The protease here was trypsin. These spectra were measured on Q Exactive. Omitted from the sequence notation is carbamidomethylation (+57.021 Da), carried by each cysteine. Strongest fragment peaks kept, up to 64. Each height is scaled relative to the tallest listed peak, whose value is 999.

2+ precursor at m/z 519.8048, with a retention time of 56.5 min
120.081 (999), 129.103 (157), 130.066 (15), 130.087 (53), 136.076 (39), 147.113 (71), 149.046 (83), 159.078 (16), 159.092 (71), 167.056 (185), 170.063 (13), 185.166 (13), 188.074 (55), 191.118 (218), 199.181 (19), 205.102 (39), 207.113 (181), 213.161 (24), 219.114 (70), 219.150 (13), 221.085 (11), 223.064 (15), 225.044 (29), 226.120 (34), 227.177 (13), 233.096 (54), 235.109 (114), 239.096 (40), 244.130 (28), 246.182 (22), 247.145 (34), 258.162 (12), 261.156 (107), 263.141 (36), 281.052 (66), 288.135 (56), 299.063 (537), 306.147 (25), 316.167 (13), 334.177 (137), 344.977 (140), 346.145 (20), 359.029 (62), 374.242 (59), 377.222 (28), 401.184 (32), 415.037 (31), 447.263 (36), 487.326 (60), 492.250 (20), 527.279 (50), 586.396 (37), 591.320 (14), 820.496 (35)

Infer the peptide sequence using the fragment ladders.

A neutral mass of 1037.595 Da follows from the precursor at m/z 519.8048 with charge 2+.

The y ions, taken from the C-terminus, build up from water plus a proton (19.018):
y1 147.113: +128.095 = K
y2 261.156: +114.043 = N
y3 374.242: +113.086 = L/I
y4 487.326: +113.084 = L/I
y5 586.396: +99.070 = V
y7 820.496: +234.100 = possibly A + Y, or F + S, or H + P
Remaining mass between the last y ion and MH+: 218.11 = possibly A + F

Take a proton (1.007) as the start and read the b series from the N-terminus:
b2 219.114: +218.107 = possibly A + F
b3 306.147: +87.033 = S

The complement of y 586.396 lies 147.07 from b 306.147: F

What the steps support is {218.107}SFVLLNK; they leave the rest open. I and L are not distinguished.

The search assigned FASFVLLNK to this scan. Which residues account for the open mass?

Gap 218.107 -> FA (218.106)
The peptide's calculated mass is 1037.591 Da.

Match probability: 99%
Peak assignments:
ion	m/z
immonium F	120.081
a2	191.118
int SF-CO	207.113
y1-H2O	129.103
int SFV	334.177
int SF	235.109
y2	261.156
y1	147.113
b2	219.114
y4	487.326
y3	374.242
b3-H2O	288.135
y1-NH3	130.087
y5	586.396
int SFVL	447.263
y7	820.496
int FV	247.145
y2-NH3	244.130
b3	306.147
int VL	213.161
int LL-CO	199.181
int AS	159.078
int FV-CO	219.150
int LL	227.177
int SFV-H2O	316.167
int VL-CO	185.166